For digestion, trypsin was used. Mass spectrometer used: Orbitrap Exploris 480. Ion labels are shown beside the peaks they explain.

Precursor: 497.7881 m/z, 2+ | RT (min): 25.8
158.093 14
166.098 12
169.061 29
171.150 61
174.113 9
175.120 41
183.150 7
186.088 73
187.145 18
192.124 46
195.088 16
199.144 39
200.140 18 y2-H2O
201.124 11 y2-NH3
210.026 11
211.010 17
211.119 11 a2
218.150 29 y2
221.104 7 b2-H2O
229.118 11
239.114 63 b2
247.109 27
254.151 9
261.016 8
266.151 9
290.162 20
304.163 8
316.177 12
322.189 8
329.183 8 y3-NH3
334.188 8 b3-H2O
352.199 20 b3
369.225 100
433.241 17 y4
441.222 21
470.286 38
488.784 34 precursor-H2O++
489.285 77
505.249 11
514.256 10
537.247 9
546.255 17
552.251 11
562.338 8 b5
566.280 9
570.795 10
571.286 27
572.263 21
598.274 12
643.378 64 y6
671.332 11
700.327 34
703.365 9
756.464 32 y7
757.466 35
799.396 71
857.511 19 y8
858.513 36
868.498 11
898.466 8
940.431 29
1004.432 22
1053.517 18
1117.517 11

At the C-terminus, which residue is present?
Lysine (K)

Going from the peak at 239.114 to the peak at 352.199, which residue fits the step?
Gap: 113.085 | Match: leucine or isoleucine (L/I) | Residue mass: 113.084

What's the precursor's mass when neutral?
Using (m/z − 1.00728) × 2, the mass is 993.562 Da.

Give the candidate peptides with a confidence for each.
1. HTLPLSQAK - 0.99